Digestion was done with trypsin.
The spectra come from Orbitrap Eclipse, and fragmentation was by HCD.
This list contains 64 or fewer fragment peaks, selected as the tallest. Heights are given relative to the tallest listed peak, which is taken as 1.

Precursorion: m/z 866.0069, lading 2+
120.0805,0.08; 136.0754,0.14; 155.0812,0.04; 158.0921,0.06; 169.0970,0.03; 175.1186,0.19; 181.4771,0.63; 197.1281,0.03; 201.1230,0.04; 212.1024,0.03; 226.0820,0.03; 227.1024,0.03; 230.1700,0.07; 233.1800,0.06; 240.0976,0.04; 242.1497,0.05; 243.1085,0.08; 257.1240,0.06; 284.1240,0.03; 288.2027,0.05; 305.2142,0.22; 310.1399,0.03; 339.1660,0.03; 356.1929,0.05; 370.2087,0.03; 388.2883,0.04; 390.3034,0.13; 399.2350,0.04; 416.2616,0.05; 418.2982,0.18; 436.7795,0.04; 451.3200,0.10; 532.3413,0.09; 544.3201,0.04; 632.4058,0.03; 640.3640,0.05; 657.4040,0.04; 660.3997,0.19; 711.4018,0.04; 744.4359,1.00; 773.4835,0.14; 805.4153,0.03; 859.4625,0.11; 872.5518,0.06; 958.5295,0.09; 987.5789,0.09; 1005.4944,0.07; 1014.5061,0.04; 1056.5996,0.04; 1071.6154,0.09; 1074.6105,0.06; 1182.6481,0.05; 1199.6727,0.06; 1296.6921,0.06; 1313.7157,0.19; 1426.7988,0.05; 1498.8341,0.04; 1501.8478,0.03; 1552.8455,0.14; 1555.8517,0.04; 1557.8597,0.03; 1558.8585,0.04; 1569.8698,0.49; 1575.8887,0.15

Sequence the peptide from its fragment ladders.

A precursor at m/z 866.0069 with charge 2+ means a neutral mass of 1729.999 Da.

y series, read from the C-terminus, starting from water plus a proton (19.018):
y1 175.1186: +156.1008 = R
y2 288.2027: +113.0841 = L/I
y3 416.2616: +128.0589 = Q
y4 544.3201: +128.0585 = Q
y5 657.4040: +113.0839 = L/I
y6 744.4359: +87.0319 = S
y7 859.4625: +115.0266 = D
y8 958.5295: +99.0670 = V
y9 1071.6154: +113.0859 = L/I
y10 1199.6727: +128.0573 = Q
y11 1313.7157: +114.0430 = N
Gap from the last y ion to MH+: 417.29 = L/I with the terminal +304.21

The b-ion series, read from the N-terminus, with a start of 1.007 (one proton):
b1 418.2982: +417.2909 = L/I with the terminal +304.21
b2 532.3413: +114.0431 = N
b3 660.3997: +128.0584 = Q
b4 773.4835: +113.0838 = L/I
b5 872.5518: +99.0683 = V
b6 987.5789: +115.0271 = D
b7 1074.6105: +87.0316 = S

The matching sequence is (+304.21)-LNQLVDSLQQLR, which has a calculated mass of 1730.001 Da. These steps cannot tell L from I.

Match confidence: 99%
Assignments: 158.0921 = y1-NH3, 175.1186 = y1, 201.1230 = internal SL, 242.1497 = internal QL, 243.1085 = internal NQ, 257.1240 = internal QQ, 288.2027 = y2, 305.2142 = cleaved tag, 356.1929 = internal NQL, 370.2087 = internal LQQ, 390.3034 = a1, 399.2350 = y3-NH3, 416.2616 = y3, 418.2982 = b1, 532.3413 = b2, 544.3201 = y4, 632.4058 = a3, 657.4040 = y5, 660.3997 = b3, 744.4359 = y6, 773.4835 = b4, 859.4625 = y7, 872.5518 = b5, 958.5295 = y8, 987.5789 = b6, 1056.5996 = b7-H2O, 1071.6154 = y9, 1074.6105 = b7, 1182.6481 = y10-NH3, 1199.6727 = y10, 1296.6921 = y11-NH3, 1313.7157 = y11